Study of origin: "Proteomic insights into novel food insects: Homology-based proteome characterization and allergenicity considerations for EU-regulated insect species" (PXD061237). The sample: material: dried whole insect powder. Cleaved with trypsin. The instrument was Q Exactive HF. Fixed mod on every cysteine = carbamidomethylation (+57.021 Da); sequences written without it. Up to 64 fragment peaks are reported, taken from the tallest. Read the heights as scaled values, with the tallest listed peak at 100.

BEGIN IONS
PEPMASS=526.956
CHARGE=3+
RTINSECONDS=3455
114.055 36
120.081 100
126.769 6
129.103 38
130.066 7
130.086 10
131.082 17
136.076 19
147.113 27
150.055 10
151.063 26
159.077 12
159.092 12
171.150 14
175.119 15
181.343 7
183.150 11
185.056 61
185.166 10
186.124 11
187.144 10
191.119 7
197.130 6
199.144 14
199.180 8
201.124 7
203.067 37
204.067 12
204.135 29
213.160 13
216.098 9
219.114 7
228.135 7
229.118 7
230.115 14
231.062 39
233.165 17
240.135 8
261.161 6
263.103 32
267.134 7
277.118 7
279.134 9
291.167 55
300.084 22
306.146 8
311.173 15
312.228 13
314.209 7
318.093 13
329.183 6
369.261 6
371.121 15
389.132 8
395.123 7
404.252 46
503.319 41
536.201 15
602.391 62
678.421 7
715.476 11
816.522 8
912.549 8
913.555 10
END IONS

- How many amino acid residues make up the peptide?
  15 residues in total.

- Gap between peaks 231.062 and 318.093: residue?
  A difference of 87.031 is observed; it matches serine (S), residue mass 87.032.

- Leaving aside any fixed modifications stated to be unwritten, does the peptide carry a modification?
  None.

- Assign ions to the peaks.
  m/z 147.113: y(1)
m/z 204.135: y(2)
m/z 291.167: y(3)
m/z 404.252: y(4)
m/z 503.319: y(5)
m/z 602.391: y(6)
m/z 715.476: y(7)
m/z 816.522: y(8)
m/z 231.062: b(2)
m/z 318.093: b(3)
m/z 389.132: b(4)
m/z 536.201: b(5)
m/z 129.103: y(1)-H2O
m/z 130.086: y(1)-NH3
m/z 186.124: y(2)-H2O
m/z 912.549: y(9)-H2O
m/z 300.084: b(3)-H2O
m/z 371.121: b(4)-H2O
m/z 203.067: a(2)
m/z 131.082: SA-CO internal
m/z 159.077: SA internal
m/z 171.150: VV-CO internal
m/z 185.166: LV-CO internal
m/z 191.119: AF-CO internal
m/z 199.144: VV internal
m/z 201.124: LS internal
m/z 213.160: LV internal
m/z 216.098: NT internal
m/z 219.114: AF internal
m/z 228.135: LN internal
m/z 233.165: FL-CO internal
m/z 261.161: FL internal
m/z 306.146: SAF internal
m/z 311.173: LNT-H2O internal
m/z 312.228: LVV internal
m/z 314.209: TLV internal
m/z 329.183: LNT internal
m/z 120.081: imm(F)

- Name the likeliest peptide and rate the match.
  #1 DDSAFLNTLVVLSGK (99%)